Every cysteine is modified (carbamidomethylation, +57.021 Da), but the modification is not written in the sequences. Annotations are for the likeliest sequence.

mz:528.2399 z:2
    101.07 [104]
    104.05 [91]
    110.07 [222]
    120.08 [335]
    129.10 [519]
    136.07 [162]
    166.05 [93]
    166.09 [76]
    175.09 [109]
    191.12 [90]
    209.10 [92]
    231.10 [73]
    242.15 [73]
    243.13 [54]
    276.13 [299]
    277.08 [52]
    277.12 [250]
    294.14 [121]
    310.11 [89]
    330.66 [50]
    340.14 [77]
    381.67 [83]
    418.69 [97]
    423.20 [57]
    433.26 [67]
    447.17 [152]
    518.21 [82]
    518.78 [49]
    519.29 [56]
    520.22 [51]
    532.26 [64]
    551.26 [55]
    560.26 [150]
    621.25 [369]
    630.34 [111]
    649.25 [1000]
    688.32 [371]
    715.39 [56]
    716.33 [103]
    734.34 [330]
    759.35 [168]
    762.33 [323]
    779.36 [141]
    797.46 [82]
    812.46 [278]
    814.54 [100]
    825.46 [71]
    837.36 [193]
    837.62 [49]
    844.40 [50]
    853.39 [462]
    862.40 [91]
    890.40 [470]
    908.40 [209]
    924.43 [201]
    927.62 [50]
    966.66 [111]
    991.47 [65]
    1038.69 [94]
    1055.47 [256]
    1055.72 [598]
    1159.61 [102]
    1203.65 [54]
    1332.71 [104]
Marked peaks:
m/z 166.09: y(1) +F
m/z 294.14: y(2) +Q
m/z 716.33: y(6)
m/z 853.39: y(7) +H
m/z 924.43: y(8) +A
m/z 340.14: b(3) +MAH
m/z 649.25: b(6) +DGH
m/z 762.33: b(7) +I
m/z 381.67: b(7)^2
m/z 890.40: b(8) +Q
m/z 276.13: y(2)-H2O
m/z 277.12: y(2)-NH3
m/z 418.69: y(7)-NH3^2
m/z 175.09: a(2)
m/z 621.25: a(6)
m/z 734.34: a(7)
m/z 862.40: a(8)
m/z 1055.47: precursor
m/z 310.11: internal-HDG
m/z 423.20: internal-DGHI
m/z 447.17: internal-HDGH
m/z 101.07: immonium Q
m/z 104.05: immonium M
m/z 110.07: immonium H
m/z 120.08: immonium F
Best match: MAHDGHIQF (prob. 0.99)
PTMs: none | Chemical formula: C46H66N14O13S | Calculated monoisotopic mass: 1054.4654 Da | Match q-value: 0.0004 | Stretches of unproven order: D4-H6

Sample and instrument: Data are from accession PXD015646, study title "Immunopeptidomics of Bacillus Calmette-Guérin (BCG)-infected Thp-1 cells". Conditions of this sample: organism: Homo sapiens infected with Mycobacterium bovis BCG; strain: THP-1; material: macrophage-like cells (PMA-differentiated); treatment: infection with BCG-GFP; extract: HLA class I-bound peptides (W6/32 immunoprecipitation); fraction: pooled odd HPLC fractions. No protease was used to prepare these peptides. The mass spectrometer was Orbitrap Fusion Lumos.